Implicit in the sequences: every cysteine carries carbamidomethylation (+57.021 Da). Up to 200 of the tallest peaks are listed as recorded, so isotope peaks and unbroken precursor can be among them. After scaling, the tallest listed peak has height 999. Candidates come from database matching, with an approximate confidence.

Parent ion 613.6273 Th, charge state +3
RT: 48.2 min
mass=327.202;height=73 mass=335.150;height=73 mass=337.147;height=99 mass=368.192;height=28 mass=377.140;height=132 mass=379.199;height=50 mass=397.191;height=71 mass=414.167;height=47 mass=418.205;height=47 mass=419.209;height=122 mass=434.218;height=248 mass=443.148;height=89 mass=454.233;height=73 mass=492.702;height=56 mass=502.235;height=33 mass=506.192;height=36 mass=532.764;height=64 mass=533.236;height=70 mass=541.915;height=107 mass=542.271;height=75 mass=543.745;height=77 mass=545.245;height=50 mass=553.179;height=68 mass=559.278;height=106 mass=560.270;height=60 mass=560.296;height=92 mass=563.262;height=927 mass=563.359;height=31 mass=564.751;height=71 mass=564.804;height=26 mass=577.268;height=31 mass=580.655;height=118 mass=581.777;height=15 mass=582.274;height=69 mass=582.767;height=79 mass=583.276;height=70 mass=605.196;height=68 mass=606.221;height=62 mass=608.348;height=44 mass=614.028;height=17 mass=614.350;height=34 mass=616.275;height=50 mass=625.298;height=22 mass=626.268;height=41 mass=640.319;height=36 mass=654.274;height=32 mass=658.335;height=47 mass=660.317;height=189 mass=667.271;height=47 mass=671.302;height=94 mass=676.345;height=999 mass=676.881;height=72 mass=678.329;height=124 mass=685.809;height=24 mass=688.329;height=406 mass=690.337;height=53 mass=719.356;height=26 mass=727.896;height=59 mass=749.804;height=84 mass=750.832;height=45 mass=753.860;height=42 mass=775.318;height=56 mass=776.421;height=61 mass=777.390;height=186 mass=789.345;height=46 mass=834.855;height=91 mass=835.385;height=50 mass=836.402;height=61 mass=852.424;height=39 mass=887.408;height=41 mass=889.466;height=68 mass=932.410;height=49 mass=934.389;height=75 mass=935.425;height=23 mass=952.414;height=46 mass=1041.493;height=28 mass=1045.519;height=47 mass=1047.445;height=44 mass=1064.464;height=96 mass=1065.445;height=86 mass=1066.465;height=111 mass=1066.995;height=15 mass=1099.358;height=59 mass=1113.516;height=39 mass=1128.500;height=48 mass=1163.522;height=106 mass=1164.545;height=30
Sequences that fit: {"KNTSQEFDNVIEVCR": "high"}
Mods: only the fixed ones
Monoisotopic mass: 1837.8629 Da
Error: -1.5 ppm
Explained intensity: 47%
Bonds covered: 9 of 14
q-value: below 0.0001
Protein match: Nucleotide modification associated domain-containing protein (SAMN05444388_10478, A0A1M5M7V0)
Residues: 2-16
Neutral mass: 1837.860 Da
What each peak is: 327.202 int NVI | 335.150 y2 | 379.199 y6-H2O^2+ | 418.205 b7^2+ | 434.218 y3 | 502.235 int IEVC | 506.192 int EFDN | 545.245 y4-H2O | 559.278 b5 | 563.262 y4 | 582.274 b10^2+ | 658.335 y5-H2O | 671.302 b6-NH3 | 676.345 y5 | 688.329 b6 | 835.385 b7 | 889.466 y7 | 932.410 b8-H2O | 1047.445 b9-NH3 | 1064.464 b9 | 1163.522 b10

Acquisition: Organism(s): Flavobacterium johnsoniae. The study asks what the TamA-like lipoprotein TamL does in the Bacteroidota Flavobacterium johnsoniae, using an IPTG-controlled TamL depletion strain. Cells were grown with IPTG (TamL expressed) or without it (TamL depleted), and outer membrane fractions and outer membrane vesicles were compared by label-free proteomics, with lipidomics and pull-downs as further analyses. Recorded for this sample: medium: CYE medium. Cleavage enzyme: trypsin. Analysis was carried out on timsTOF Pro.